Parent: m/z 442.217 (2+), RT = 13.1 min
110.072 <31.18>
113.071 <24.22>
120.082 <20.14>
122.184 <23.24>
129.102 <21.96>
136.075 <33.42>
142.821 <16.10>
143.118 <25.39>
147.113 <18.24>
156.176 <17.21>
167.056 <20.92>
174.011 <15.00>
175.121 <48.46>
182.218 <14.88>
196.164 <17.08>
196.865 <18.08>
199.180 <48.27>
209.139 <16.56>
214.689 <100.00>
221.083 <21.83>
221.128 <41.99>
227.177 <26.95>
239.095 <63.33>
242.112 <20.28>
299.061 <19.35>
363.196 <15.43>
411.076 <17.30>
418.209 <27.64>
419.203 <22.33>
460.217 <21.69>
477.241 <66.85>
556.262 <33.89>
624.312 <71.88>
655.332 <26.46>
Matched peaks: 175.121 y_1, 363.196 y_3, 477.241 y_4, 624.312 y_5, 460.217 y_4-NH3, 242.112 b_3-H2O, 120.082 imm F
Proposed sequence: ASTFNTSR
Confidence in the match: 0.99
PTMs: none; Monoisotopic mass: 882.4195 Da; Share of listed intensity explained: 26%; Cleavages seen: 4 of 7; Precursor neutral mass: 882.419 Da; Residues the ladder does not order: A1-T3, T6-S7

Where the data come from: Sampled organism(s): Mycobacterium tuberculosis. Proteogenomic and multi-omics characterisation of Mycobacterium tuberculosis strain RUS_B0, a representative of the Beijing B0/W148 cluster, compared with reference strain H37Rv. Label-free proteomics of cultured cells was combined with genome and RNA-seq data to find expression differences, correct gene start sites and identify new genes; the H37Rv proteome came from a separate dataset. Sample details: material: cells; medium: Middlebrook 7H9 with OADC; extract: whole-cell lysate, in-gel trypsin digest. For digestion, trypsin was used. Instrument = Q Exactive.